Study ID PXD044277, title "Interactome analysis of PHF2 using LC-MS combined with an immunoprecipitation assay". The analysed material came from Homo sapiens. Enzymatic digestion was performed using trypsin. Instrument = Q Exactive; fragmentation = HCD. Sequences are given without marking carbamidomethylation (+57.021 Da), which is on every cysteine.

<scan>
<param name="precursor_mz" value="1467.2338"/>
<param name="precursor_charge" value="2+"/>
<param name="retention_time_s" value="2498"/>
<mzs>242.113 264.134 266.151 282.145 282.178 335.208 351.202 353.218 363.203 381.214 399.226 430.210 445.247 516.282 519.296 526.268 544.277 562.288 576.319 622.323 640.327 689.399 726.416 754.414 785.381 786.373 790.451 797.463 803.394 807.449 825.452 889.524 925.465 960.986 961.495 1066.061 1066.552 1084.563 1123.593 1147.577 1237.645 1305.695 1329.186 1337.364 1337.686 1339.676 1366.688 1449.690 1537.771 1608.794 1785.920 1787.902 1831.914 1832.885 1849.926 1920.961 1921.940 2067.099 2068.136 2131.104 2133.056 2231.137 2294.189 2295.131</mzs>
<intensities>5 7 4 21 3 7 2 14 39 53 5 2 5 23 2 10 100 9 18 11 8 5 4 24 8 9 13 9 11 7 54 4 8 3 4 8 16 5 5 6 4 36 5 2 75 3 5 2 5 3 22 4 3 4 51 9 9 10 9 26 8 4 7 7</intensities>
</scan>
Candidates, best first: unidentified